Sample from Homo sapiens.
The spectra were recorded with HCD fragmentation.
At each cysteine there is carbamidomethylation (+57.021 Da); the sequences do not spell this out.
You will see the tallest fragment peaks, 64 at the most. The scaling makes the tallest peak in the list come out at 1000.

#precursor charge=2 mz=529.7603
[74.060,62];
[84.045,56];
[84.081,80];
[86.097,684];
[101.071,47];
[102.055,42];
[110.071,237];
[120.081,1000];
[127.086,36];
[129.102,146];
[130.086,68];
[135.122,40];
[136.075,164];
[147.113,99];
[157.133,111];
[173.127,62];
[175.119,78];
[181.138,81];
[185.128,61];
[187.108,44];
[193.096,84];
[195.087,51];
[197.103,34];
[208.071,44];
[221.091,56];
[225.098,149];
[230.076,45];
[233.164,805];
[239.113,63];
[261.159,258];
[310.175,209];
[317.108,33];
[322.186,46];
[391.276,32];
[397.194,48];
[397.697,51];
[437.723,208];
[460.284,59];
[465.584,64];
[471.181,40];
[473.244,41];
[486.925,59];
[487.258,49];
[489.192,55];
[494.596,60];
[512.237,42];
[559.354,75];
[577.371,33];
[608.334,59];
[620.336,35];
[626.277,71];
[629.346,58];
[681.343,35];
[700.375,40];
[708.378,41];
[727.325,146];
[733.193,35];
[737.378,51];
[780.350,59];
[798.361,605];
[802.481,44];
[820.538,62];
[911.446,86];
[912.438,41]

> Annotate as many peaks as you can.
147.113 = y1; 310.175 = y2; 512.237 = y4; 626.277 = y5; 727.325 = y6; 798.361 = y7; 911.446 = y8; 261.159 = b2; 129.102 = y1-H2O; 130.086 = y1-NH3; 780.350 = y7-H2O; 233.164 = a2; 157.133 = int LA-CO; 185.128 = int LA; 317.108 = int NSD; 74.060 = Imm-T; 84.081 = Imm-K-NH3; 86.097 = Imm-L/I; 120.081 = Imm-F; 136.075 = Imm-Y

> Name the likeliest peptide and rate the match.
- FLATNSDYK - 0.99

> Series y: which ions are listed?
y1, y2, y4, y5, y6, y7 and y8.